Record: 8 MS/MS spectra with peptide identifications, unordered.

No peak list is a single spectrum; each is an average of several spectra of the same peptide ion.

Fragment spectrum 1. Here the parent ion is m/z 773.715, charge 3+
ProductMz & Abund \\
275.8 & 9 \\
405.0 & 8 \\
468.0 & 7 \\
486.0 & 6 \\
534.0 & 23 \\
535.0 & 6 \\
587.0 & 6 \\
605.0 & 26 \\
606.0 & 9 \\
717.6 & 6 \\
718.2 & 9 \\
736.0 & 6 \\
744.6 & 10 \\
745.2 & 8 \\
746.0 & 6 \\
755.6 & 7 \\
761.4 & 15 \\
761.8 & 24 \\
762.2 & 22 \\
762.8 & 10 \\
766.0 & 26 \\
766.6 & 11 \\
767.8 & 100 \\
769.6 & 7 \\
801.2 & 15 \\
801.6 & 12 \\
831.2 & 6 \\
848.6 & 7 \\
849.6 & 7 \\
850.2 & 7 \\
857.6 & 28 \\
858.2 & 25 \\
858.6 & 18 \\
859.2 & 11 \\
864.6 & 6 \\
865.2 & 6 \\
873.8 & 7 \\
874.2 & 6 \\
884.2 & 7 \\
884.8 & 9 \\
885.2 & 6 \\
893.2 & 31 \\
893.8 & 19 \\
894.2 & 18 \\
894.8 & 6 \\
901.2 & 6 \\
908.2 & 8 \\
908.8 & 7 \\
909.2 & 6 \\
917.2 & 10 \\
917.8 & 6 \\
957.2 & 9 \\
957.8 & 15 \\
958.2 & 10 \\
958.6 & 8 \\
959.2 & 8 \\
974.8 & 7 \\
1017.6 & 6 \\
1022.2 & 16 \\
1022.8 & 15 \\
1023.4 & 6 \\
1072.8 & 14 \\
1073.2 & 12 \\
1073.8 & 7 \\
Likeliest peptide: DVASLSSQVQDTQELLAEETR, 99%
Calculated mass: 2318.1238 Da
Fragment assignments:
- y3, 405.0
- y6, 718.2
- y13++, 766.6
- prec-H2O+++, 767.8
- b15++, 801.6
- b16++, 858.2
- y15++, 874.2
- b17++, 893.2
- b18++, 958.2
- y18++, 1017.6
- b19++, 1022.8
- b20++, 1073.2

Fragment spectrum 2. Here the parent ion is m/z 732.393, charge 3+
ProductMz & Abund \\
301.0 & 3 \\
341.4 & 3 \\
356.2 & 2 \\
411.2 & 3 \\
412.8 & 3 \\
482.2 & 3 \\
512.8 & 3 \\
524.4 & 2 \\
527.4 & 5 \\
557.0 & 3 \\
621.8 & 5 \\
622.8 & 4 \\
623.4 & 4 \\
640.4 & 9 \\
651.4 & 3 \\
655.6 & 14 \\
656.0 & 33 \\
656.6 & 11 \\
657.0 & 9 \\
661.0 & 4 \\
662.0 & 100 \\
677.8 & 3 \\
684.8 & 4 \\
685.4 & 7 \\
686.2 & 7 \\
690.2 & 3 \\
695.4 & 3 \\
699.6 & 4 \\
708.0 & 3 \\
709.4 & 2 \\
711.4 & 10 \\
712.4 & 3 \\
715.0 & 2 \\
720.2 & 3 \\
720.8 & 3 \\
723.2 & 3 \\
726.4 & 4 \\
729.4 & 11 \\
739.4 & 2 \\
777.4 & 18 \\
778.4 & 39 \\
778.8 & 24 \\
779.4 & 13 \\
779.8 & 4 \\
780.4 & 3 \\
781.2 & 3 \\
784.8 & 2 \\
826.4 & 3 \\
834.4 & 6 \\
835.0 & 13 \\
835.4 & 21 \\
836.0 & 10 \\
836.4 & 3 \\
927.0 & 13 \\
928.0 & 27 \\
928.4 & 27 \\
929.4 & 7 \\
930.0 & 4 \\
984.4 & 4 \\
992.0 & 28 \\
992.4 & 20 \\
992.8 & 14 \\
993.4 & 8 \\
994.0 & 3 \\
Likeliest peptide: LVQWIVSQC[Carbamidomethyl]GEAIGKPQPGK, 99%
Calculated mass: 2194.1569 Da
Fragment assignments:
- y10++, 512.8
- b4, 527.4
- b5-NH3, 623.4
- b5, 640.4
- y18+++, 662.0
- y13++, 685.4
- y7, 711.4
- y7 isotope, 712.4
- b6, 739.4
- y15++, 778.4
- y16++, 835.0
- y17++, 928.4
- y18++, 992.0

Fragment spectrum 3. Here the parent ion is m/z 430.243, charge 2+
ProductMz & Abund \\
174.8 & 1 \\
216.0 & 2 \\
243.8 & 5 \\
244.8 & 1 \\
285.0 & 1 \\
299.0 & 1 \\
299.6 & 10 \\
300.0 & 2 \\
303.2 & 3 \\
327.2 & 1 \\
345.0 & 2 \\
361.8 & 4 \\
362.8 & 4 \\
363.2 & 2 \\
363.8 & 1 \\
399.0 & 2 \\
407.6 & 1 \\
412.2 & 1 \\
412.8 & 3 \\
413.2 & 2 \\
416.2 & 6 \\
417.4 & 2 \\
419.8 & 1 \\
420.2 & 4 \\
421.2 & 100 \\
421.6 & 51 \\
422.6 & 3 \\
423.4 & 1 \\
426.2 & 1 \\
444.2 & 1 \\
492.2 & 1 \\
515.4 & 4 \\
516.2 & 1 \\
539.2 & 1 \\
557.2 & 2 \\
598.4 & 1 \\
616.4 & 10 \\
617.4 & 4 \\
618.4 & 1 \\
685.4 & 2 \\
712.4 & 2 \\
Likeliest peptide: GWTVLQR, 98%
Calculated mass: 858.4712 Da
Fragment assignments:
- y5-H2O++, 299.6
- y2, 303.2
- b3, 345.0
- y3, 416.2
- y3 isotope, 417.4
- prec-H2O++, 421.2
- y4, 515.4
- y5, 616.4
- y5 isotope, 617.4
- b6, 685.4

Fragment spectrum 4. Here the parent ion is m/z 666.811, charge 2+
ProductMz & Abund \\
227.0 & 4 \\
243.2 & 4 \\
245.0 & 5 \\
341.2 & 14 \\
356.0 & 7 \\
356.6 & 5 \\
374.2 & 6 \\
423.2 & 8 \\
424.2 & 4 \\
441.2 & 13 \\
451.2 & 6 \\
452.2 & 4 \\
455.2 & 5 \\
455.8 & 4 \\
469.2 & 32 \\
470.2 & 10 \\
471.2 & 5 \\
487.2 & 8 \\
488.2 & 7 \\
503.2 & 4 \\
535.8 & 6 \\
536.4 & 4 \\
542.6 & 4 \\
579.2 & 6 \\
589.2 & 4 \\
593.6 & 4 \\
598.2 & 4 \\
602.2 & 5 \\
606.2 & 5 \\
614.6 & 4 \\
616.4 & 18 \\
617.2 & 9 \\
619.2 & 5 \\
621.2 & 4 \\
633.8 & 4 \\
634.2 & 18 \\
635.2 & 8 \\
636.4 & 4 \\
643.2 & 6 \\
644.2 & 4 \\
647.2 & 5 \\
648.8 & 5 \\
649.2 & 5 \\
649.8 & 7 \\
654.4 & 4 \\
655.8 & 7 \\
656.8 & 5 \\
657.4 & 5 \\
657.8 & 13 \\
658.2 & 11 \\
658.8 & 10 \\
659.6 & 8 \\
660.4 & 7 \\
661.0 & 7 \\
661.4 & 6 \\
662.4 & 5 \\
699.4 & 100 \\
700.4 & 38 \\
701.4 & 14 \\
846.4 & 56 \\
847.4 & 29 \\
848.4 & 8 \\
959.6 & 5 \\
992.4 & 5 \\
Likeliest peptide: EDEIFPM[Oxidation]NPPK, 99%
Calculated mass: 1331.6068 Da
Fragment assignments:
- b2, 245.0
- y3, 341.2
- b3-H2O, 356.0
- b3, 374.2
- y4, 455.2
- b4-H2O, 469.2
- b4-H2O isotope, 470.2
- b4, 487.2
- b5, 634.2
- b5 isotope, 635.2
- prec-H2O++, 657.8
- y6, 699.4
- y6 isotope, 700.4
- y7, 846.4
- y7 isotope, 847.4
- b8, 992.4

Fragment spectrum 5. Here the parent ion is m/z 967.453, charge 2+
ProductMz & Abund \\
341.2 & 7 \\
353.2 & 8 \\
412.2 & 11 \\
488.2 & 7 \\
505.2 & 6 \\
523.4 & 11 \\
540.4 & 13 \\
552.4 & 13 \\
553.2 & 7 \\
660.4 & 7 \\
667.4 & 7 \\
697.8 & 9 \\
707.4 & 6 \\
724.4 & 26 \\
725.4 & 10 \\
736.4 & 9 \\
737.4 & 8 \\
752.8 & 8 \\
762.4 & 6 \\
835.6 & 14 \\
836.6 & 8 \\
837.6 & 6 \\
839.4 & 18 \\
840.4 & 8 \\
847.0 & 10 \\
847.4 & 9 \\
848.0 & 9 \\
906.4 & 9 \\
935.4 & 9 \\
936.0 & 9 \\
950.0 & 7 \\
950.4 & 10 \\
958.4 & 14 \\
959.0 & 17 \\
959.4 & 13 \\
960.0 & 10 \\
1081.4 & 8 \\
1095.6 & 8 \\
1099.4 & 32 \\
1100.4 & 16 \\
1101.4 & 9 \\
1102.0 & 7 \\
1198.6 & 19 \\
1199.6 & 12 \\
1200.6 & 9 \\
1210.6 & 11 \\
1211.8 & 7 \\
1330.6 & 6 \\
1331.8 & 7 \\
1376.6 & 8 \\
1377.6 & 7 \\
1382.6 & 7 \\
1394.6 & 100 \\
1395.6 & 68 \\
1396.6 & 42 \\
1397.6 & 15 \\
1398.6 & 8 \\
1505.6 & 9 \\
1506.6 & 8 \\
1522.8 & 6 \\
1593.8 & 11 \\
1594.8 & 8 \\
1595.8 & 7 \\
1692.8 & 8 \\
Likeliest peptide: IQVAQPVVEMDGDEM[Oxidation]TR, 99%
Calculated mass: 1932.8921 Da
Fragment assignments:
- b3, 341.2
- b4, 412.2
- b5-NH3, 523.4
- b5, 540.4
- y4, 552.4
- y5, 667.4
- y12++, 697.8
- y6-NH3, 707.4
- y6, 724.4
- y6 isotope, 725.4
- b7, 736.4
- b8, 835.6
- b8 isotope, 836.6
- y7, 839.4
- y7 isotope, 840.4
- y15++, 847.0
- prec-H2O++, 958.4
- y9-H2O, 1081.4
- b10, 1095.6
- y9, 1099.4
- y9 isotope, 1100.4
- y10, 1198.6
- y10 isotope, 1199.6
- b11, 1210.6
- y12-H2O, 1376.6
- b13, 1382.6
- y12, 1394.6
- y12 isotope, 1395.6
- y13, 1522.8
- y14, 1593.8
- y14 isotope, 1594.8
- y15, 1692.8

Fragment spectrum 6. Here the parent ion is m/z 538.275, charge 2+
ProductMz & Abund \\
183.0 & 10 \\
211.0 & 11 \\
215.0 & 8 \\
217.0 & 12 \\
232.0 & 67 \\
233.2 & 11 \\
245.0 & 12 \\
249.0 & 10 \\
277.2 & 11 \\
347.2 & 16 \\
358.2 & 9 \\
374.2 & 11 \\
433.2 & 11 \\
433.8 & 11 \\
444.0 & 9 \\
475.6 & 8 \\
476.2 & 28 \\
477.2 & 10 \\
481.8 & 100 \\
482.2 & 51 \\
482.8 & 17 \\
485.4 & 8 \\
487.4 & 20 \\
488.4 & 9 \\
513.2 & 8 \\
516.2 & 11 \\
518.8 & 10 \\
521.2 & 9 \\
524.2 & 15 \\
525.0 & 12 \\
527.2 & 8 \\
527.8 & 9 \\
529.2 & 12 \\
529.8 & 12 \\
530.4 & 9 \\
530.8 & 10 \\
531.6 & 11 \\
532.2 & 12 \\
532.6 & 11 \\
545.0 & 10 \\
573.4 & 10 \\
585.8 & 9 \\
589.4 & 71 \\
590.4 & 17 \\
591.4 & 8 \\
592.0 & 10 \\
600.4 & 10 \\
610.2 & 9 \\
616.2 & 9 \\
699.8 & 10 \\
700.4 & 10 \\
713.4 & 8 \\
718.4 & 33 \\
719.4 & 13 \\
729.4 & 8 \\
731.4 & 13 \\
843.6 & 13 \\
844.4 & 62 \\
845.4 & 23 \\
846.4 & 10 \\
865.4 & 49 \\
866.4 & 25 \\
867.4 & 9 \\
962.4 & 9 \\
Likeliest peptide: LPFELEDGR, 99%
Calculated mass: 1074.5346 Da
Fragment assignments:
- y2, 232.0
- y3, 347.2
- b3, 358.2
- y7++, 433.2
- y4, 476.2
- y4 isotope, 477.2
- y8++, 481.8
- prec-H2O++, 529.2
- y5, 589.4
- y5 isotope, 590.4
- b5, 600.4
- y6, 718.4
- y6 isotope, 719.4
- b6, 729.4
- b7, 844.4
- b7 isotope, 845.4
- y7, 865.4
- y7 isotope, 866.4
- y8, 962.4

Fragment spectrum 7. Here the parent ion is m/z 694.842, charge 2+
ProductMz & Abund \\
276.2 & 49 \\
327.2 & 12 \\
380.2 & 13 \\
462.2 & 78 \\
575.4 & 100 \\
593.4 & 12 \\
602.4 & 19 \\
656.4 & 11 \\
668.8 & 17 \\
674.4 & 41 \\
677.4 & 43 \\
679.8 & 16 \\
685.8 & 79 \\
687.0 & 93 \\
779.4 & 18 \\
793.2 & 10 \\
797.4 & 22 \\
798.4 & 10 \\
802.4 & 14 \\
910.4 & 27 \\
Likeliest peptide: ADGTANGQVLGETR, 90%
Calculated mass: 1387.6692 Da
Fragment assignments:
- y2, 276.2
- b4-H2O, 327.2
- y4, 462.2
- y5, 575.4
- y6-H2O, 656.4
- y6, 674.4
- prec-H2O++, 685.8
- b9-NH3, 797.4
- b9-NH3 isotope, 798.4
- y7, 802.4
- b10-NH3, 910.4

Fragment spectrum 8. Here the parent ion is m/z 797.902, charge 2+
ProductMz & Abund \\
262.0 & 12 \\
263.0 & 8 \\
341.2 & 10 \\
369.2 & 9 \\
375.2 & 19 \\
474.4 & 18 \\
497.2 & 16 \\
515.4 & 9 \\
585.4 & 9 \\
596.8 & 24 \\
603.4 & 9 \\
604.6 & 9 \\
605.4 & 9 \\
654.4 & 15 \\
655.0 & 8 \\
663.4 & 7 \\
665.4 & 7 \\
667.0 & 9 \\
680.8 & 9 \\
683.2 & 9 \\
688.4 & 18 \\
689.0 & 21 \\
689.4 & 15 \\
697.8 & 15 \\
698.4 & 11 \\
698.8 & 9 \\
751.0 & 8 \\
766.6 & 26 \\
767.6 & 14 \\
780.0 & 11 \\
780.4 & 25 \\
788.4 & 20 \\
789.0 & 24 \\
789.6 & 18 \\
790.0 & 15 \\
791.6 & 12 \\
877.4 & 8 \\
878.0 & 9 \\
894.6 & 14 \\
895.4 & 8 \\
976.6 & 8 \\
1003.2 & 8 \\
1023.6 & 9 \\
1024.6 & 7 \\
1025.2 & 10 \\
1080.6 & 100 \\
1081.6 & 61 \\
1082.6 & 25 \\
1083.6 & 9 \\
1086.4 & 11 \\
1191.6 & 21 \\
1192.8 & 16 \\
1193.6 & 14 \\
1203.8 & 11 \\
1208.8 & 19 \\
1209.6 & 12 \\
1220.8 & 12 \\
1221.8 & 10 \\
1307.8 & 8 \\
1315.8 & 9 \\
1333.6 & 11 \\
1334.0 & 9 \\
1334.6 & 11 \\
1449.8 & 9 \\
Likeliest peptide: LSSVQGEQYEVIDK, 99%
Calculated mass: 1593.7886 Da
Fragment assignments:
- y2, 262.0
- b4-H2O, 369.2
- y3, 375.2
- y4, 474.4
- b5, 515.4
- y5-H2O, 585.4
- y5, 603.4
- y11++, 654.4
- y6, 766.6
- y6 isotope, 767.6
- prec-H2O++, 789.0
- y7, 894.6
- y7 isotope, 895.4
- y8, 1023.6
- y8 isotope, 1024.6
- y9, 1080.6
- y9 isotope, 1081.6
- y10-NH3, 1191.6
- y10, 1208.8
- b11, 1220.8
- b11 isotope, 1221.8
- y11, 1307.8
- b12-H2O, 1315.8
- b12, 1333.6

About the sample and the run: Sample species: Danio rerio. For these spectra the fragmentation method was CID. Fragments were measured at unit resolution, so match them within 0.5 m/z.